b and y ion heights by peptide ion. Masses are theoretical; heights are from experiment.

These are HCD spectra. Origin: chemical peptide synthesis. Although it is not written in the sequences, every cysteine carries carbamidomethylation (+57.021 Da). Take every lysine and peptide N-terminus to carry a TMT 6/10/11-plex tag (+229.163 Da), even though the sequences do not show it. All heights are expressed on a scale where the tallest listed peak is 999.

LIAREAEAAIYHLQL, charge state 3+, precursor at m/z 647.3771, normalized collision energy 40
132.102 <30> (y(1))
260.160 <40> (y(2))
342.242 <30> (b(4)²⁺)
343.254 <50> (b(1))
406.763 <10> (b(5)²⁺)
442.282 <10> (b(6)²⁺)
456.338 <30> (b(2))
506.803 <110> (b(7)²⁺)
527.375 <20> (b(3))
542.322 <240> (b(8)²⁺)
577.840 <999> (b(9)²⁺)
634.382 <979> (b(10)²⁺)
715.914 <509> (b(11)²⁺)
1012.599 <30> (b(7))
1083.636 <30> (b(8))
1154.673 <170> (b(9))
1267.757 <130> (b(10))
1430.820 <50> (b(11))

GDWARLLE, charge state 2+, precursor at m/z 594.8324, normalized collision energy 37
148.060 <170> (y(1))
261.145 <210> (y(2))
287.192 <80> (b(1))
374.229 <20> (y(3))
394.227 <140> (y(6)²⁺)
402.219 <929> (b(2))
408.222 <999> (b(5)²⁺)
464.764 <320> (b(6)²⁺)
521.306 <390> (b(7)²⁺)
588.298 <410> (b(3))
601.367 <60> (y(5))
659.335 <290> (b(4))
787.446 <909> (y(6))
902.473 <110> (y(7))

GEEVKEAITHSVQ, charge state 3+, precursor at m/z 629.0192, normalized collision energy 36
147.076 <586> (y(1))
246.145 <186> (y(2))
287.192 <13> (b(1))
333.177 <27> (y(3))
416.234 <40> (b(2))
470.236 <93> (y(4))
501.305 <186> (b(5)²⁺)
545.277 <80> (b(3))
565.827 <386> (b(6)²⁺)
601.345 <773> (b(7)²⁺)
657.887 <773> (b(8)²⁺)
708.411 <999> (b(9)²⁺)
776.940 <80> (b(10)²⁺)
820.456 <40> (b(11)²⁺)

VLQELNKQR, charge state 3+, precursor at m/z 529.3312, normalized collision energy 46
175.119 <849> (y(1))
303.178 <120> (y(2))
329.239 <999> (b(1))
330.721 <30> (y(3)²⁺)
387.743 <40> (y(4)²⁺)
442.323 <829> (b(2))
444.285 <140> (y(5)²⁺)
508.806 <30> (y(6)²⁺)
570.381 <649> (b(3))
572.835 <60> (y(7)²⁺)
629.377 <170> (y(8)²⁺)
642.408 <20> (b(7)²⁺)
660.435 <40> (y(3))
699.424 <519> (b(4))
774.478 <80> (y(4))
812.508 <100> (b(5))
887.562 <90> (y(5))
926.551 <90> (b(6))
1016.605 <80> (y(6))
1144.664 <70> (y(7))
1257.748 <110> (y(8))

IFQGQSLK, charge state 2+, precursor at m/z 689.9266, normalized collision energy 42
343.254 <959> (b(1))
376.276 <999> (y(1))
445.269 <30> (y(6)²⁺)
489.360 <260> (y(2))
490.323 <420> (b(2))
576.392 <340> (y(3))
618.381 <310> (b(3))
675.403 <170> (b(4))
704.450 <110> (y(4))
761.472 <380> (y(5))
803.461 <190> (b(5))
889.530 <130> (y(6))
890.493 <200> (b(6))
1003.577 <50> (b(7))
1036.599 <220> (y(7))

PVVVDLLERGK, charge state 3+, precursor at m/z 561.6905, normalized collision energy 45
295.203 <150> (y(3)²⁺)
327.223 <30> (b(1))
359.724 <30> (y(4)²⁺)
376.276 <150> (y(1))
416.266 <40> (y(5)²⁺)
426.291 <500> (b(2))
433.297 <549> (y(2))
472.808 <619> (y(6)²⁺)
525.360 <549> (b(3))
579.856 <30> (y(8)²⁺)
589.398 <60> (y(3))
624.428 <150> (b(4))
625.887 <10> (b(9)²⁺)
629.390 <70> (y(9)²⁺)
678.924 <40> (y(10)²⁺)
718.441 <40> (y(4))
739.455 <999> (b(5))
831.525 <50> (y(5))
852.539 <180> (b(6))
944.609 <170> (y(6))
965.623 <30> (b(7))
1059.636 <130> (y(7))
1094.666 <30> (b(8))
1158.704 <170> (y(8))
1257.773 <120> (y(9))
1356.841 <80> (y(10))

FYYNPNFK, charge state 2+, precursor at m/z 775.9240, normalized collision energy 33
367.724 <20> (y(4)²⁺)
376.276 <360> (y(1))
377.239 <689> (b(1))
523.344 <220> (y(2))
540.302 <509> (b(2))
637.387 <80> (y(3))
703.365 <360> (b(3))
734.440 <999> (y(4))
817.408 <589> (b(4))
848.483 <290> (y(5))
914.461 <30> (b(5))
1011.546 <160> (y(6))
1028.504 <70> (b(6))
1174.609 <160> (y(7))

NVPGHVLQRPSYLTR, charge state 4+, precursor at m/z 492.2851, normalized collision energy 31
175.119 <200> (y(1))
344.213 <140> (b(1))
367.711 <480> (b(5)²⁺)
389.251 <20> (y(3))
410.914 <40> (b(9)³⁺)
417.245 <120> (b(6)²⁺)
443.282 <360> (b(2))
446.754 <20> (y(7)²⁺)
457.261 <300> (y(11)³⁺)
472.275 <20> (b(11)³⁺)
473.787 <40> (b(7)²⁺)
476.269 <40> (y(12)³⁺)
508.620 <80> (y(13)³⁺)
510.783 <140> (y(8)²⁺)
537.817 <20> (b(8)²⁺)
552.314 <40> (y(4))
564.325 <20> (b(13)³⁺)
567.325 <899> (y(9)²⁺)
597.356 <639> (b(4))
616.859 <999> (y(10)²⁺)
639.346 <20> (y(5))
685.389 <120> (y(11)²⁺)
713.899 <220> (y(12)²⁺)
734.415 <60> (b(5))
736.399 <120> (y(6))
762.426 <140> (y(13)²⁺)
789.441 <20> (b(12)²⁺)

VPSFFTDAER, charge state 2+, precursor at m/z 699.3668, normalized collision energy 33
175.119 <230> (y(1))
304.162 <10> (y(2))
329.239 <999> (b(1))
375.199 <420> (y(3))
490.226 <10> (y(4))
513.323 <20> (b(3))
535.251 <30> (y(9)²⁺)
591.273 <20> (y(5))
660.392 <60> (b(4))
738.342 <20> (y(6))
807.460 <30> (b(5))
885.410 <20> (y(7))
908.508 <10> (b(6))
972.442 <20> (y(8))
1023.535 <100> (b(7))
1069.495 <529> (y(9))
1094.572 <20> (b(8))
1223.615 <30> (b(9))

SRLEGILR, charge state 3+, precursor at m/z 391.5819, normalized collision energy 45
175.119 <999> (y(1))
237.155 <230> (b(2)²⁺)
288.203 <260> (y(2))
293.697 <20> (b(3)²⁺)
317.202 <220> (b(1))
358.219 <300> (b(4)²⁺)
386.729 <250> (b(5)²⁺)
401.287 <60> (y(3))
428.772 <20> (y(7)²⁺)
443.271 <20> (b(6)²⁺)
458.309 <380> (y(4))
473.303 <20> (b(2))
587.351 <250> (y(5))
700.435 <210> (y(6))
715.430 <30> (b(4))
772.451 <60> (b(5))

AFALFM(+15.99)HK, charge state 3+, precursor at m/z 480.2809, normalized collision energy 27
257.171 <879> (y(2)²⁺)
301.207 <30> (b(1))
330.689 <490> (y(3)²⁺)
376.276 <729> (y(1))
404.223 <290> (y(4)²⁺)
448.276 <60> (b(2))
460.765 <50> (y(5)²⁺)
496.283 <10> (y(6)²⁺)
513.335 <999> (y(2))
519.313 <390> (b(3))
532.283 <90> (b(7)²⁺)
569.818 <20> (y(7)²⁺)
632.397 <759> (b(4))
660.370 <100> (y(3))
779.465 <380> (b(5))
807.438 <20> (y(4))
926.501 <100> (b(6))